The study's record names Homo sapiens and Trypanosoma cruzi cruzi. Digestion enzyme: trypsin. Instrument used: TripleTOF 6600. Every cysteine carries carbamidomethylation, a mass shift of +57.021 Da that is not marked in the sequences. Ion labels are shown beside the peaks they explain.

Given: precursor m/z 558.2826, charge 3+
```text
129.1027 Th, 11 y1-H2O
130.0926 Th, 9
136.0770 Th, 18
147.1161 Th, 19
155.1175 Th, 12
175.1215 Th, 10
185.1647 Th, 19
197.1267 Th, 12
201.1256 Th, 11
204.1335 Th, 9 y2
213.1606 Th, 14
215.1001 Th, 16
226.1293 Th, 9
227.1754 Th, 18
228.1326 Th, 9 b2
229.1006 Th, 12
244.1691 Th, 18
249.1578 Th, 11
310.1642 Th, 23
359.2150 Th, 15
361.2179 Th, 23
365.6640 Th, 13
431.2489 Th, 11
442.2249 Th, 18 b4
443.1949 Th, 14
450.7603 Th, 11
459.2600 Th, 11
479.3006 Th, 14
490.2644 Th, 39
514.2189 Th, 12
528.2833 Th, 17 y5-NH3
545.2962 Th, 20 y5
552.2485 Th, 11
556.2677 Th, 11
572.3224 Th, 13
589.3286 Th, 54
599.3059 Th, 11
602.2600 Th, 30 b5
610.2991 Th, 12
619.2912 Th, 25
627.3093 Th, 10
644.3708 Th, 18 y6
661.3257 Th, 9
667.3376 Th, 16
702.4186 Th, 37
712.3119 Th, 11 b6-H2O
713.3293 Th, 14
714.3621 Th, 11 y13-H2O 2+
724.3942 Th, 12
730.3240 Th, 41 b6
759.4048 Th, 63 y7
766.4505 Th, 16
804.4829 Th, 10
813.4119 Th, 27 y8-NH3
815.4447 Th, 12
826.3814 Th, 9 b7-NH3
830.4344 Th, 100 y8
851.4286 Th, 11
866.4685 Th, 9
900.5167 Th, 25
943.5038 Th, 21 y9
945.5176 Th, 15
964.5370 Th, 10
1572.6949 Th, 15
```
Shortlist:
1) QVVDCQLADVNNIGK, secure, 99%
Mods: only the fixed ones; Formula: C69H117N21O25S; Monoisotopic mass: 1671.8250 Da; Precursor error: +0.6 ppm; Intensity explained: 35%; Cleavages seen: 9 of 14; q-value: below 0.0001; Taxon: Homo sapiens; Neutral mass: 1671.826 Da